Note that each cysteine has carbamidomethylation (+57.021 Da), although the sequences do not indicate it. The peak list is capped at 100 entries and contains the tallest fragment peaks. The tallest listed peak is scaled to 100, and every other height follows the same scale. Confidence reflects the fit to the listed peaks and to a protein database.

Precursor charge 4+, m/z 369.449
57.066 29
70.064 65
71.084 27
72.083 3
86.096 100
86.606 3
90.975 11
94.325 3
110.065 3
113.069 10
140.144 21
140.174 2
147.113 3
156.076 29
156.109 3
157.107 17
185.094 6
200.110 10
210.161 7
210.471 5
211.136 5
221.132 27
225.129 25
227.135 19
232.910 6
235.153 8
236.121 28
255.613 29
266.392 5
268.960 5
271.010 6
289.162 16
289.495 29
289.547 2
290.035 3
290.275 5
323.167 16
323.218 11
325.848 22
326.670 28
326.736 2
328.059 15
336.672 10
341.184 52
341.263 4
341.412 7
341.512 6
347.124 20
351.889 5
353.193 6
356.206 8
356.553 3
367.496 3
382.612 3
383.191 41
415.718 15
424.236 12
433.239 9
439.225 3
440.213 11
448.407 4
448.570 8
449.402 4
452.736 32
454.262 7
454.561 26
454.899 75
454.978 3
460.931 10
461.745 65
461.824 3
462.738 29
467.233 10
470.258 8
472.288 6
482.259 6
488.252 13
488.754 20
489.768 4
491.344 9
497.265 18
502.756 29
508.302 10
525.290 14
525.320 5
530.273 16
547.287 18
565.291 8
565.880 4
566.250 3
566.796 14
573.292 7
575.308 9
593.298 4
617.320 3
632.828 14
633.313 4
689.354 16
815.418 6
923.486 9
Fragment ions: {"immonium P": 70.064, "immonium V": 72.083, "immonium L/I": 86.096, "y(1)": 147.113, "y(8)+++": 289.162, "y(3)-H2O": 353.193, "b(4)": 383.191, "y(8)++": 433.239, "internal-PDGVA": 440.213, "y(9)-H2O++": 452.736, "a(5)": 454.262, "y(9)++": 461.745, "b(5)": 482.259, "y(10)-NH3++": 488.754, "y(10)++": 497.265, "y(12)-NH3++": 566.796, "y(12)++": 575.308, "y(13)++": 632.828}
Peptide call: IPDGVAGSGRPPHSK
Conf.: almost certain
Intensity explained: 31% | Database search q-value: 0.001 | Organism: Haloferax mediterranei | Observed mass: 1473.767 Da | Order taken from the database: I1-P2, S8-S14

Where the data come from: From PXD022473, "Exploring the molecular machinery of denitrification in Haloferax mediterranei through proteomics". The biological material was derived from Haloferax mediterranei ATCC 33500. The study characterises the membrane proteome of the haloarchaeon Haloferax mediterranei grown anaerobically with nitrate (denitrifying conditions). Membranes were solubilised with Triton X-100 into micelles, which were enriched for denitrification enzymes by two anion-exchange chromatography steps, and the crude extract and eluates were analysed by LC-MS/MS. Protease used: trypsin. Note that fragmentation was by CID.